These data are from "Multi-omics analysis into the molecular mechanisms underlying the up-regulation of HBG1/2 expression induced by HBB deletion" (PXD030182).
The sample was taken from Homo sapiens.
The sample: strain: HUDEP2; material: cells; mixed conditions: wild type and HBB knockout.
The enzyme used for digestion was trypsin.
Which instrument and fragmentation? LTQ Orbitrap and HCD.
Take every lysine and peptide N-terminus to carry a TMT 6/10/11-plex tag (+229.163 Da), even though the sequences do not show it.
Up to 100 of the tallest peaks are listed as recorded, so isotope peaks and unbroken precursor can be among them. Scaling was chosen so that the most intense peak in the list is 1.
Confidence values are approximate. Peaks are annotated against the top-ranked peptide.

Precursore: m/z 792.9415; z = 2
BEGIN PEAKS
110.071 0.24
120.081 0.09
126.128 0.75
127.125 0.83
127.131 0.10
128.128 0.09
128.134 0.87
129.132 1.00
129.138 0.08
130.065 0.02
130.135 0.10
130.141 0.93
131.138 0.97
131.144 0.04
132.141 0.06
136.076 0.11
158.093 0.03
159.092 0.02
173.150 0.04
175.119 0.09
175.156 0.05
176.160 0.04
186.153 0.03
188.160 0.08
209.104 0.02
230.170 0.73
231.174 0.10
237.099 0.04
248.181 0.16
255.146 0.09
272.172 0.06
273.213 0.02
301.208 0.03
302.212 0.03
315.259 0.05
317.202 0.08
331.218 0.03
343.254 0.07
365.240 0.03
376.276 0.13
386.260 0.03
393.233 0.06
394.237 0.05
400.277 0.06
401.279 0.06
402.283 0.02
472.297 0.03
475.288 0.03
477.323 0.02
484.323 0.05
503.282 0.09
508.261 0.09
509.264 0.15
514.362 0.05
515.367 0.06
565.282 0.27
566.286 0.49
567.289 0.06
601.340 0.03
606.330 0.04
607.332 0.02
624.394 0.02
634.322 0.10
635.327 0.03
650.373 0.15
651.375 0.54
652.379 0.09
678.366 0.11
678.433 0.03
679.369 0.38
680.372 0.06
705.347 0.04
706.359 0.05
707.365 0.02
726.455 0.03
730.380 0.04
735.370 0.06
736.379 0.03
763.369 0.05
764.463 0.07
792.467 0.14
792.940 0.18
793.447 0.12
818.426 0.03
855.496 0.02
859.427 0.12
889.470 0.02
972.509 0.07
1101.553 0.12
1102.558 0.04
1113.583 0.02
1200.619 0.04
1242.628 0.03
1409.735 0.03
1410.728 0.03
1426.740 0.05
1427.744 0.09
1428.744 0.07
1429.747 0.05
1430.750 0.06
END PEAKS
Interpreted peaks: [(126.128, "reporter"), (127.125, "reporter"), (127.131, "reporter"), (128.128, "reporter"), (128.134, "reporter"), (129.132, "reporter"), (129.138, "reporter"), (130.135, "reporter"), (130.141, "reporter"), (131.138, "reporter"), (131.144, "reporter"), (132.141, "reporter isotope"), (158.093, "y1-17"), (175.119, "y1"), (230.170, "intact tag"), (231.174, "intact tag isotope"), (255.146, "y2-17"), (272.172, "y2"), (315.259, "a1"), (343.254, "b1"), (472.297, "b2"), (484.323, "y4"), (601.340, "b3"), (726.455, "y6"), (730.380, "b4"), (792.940, "parent^2"), (793.447, "parent^2 isotope"), (855.496, "y7"), (859.427, "b5"), (972.509, "b6"), (1101.553, "b7"), (1102.558, "b7 isotope"), (1113.583, "y9"), (1200.619, "b8"), (1242.628, "y10")]
Interpretation: LEEEELEVLPR (0.90)
Modified residues: only the fixed ones
Precursor error: +4.7 ppm
Intensity explained: 60%
Measured neutral mass: 1583.868 Da